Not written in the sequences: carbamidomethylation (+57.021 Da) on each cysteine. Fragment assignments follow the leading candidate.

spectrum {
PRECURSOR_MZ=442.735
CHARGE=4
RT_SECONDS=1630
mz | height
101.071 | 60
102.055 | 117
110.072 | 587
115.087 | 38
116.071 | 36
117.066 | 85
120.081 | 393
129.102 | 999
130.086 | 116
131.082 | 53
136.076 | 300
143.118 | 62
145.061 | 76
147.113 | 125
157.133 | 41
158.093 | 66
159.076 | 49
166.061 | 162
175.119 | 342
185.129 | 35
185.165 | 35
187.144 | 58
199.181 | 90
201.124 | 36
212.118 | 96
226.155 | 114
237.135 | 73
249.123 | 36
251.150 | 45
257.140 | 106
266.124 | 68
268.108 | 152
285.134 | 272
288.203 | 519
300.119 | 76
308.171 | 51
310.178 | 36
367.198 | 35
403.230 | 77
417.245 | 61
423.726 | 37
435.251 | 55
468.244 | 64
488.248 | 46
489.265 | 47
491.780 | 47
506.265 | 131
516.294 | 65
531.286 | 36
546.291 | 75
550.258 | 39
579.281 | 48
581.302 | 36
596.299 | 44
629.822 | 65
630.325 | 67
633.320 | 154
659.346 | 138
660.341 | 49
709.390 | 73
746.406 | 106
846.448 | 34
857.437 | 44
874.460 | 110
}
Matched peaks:
y1 +K	147.113
y2 +Y	310.178
y3 +G	367.198
y4 +T	468.244
y5 +Q	596.299
y6 +L	709.390
y7 +H	846.448
y7 2+	423.726
y10 2+ +SDL	581.302
y11 2+ +P	629.822
b2 +FH	285.134
y1-H2O	129.102
y1-NH3	130.086
y5-NH3	579.281
a2	257.140
PSD internal	300.119
PSDLH internal	550.258
immonium Q	101.071
immonium H	110.072
immonium F	120.081
immonium Y	136.076
y11 2+ isotope	630.325
Peptide matches: {"FHPKPSDLHLQTGYK": "almost certain, 99%"}
Molecular formula: C82H122N22O22
Theoretical neutral mass: 1766.9104 Da
Cleavages seen: 10 of 14
From protein: DNA-directed RNA polymerase II subunit RPB1 (POLR2A, P24928)
Taxon: Homo sapiens
Residues the ladder does not order: F1-H2, P3-K4, S6-L8

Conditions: The specimen is from Homo sapiens. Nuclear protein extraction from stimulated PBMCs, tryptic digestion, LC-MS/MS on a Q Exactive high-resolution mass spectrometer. Sample conditions: material: peripheral blood mononuclear cells; treatment: inflammatory stimulation; extract: nuclear proteins; method: Q Exactive LC-MS/MS. Protein cleavage by trypsin. For these spectra the fragmentation method was HCD.